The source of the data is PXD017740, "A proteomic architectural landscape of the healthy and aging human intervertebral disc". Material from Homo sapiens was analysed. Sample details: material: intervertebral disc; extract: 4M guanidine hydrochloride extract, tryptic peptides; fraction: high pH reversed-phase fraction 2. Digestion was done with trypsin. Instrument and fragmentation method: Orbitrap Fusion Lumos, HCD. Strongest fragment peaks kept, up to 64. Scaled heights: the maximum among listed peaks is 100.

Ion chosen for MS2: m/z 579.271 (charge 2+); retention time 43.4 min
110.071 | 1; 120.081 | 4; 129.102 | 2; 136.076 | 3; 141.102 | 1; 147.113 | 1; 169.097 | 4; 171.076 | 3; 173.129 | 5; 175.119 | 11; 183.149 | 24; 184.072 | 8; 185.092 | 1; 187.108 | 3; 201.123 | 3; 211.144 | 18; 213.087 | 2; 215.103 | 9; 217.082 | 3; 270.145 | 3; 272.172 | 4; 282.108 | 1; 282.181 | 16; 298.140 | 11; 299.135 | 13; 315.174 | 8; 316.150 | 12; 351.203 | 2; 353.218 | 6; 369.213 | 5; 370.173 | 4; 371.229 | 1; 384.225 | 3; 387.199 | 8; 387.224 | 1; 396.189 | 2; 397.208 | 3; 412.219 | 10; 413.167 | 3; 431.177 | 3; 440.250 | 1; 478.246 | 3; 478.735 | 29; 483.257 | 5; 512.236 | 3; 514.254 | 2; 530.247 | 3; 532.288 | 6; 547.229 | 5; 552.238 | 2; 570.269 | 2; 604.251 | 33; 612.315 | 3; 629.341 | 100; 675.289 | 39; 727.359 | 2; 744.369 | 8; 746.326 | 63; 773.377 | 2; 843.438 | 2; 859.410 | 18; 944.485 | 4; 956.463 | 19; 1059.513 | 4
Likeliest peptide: (carb)-SAPLAAGC(cam)PDR 0.90
PTMs: carbamylation on the N-terminus and carbamidomethylation on C8; Chemical formula: C46H76N16O17S; Bonds covered: 9 of 10; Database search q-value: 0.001; From protein: Serine protease HTRA1 (HTRA1, Q92743); Residues: 30-40; Neutral mass: 1156.527 Da; Order not fixed by the main ion series: P9-D10
Labelled peaks:
  175.12 y1
  387.20 y3
  547.23 y4
  604.25 y5
  675.29 y6
  746.33 y7
  859.41 y8
  956.46 y9
  478.74 y9++
  514.25 y10++
  299.14 b3
  412.22 b4
  483.26 b5
  370.17 y3-NH3
  184.07 b2-H2O
  384.23 a4
  570.27 p-H2O++
  141.10 int AP-CO
  169.10 int AP
  183.15 int PL-CO
  185.09 int PD-CO
  211.14 int PL
  213.09 int PD
  282.18 int APL
  353.22 int APLA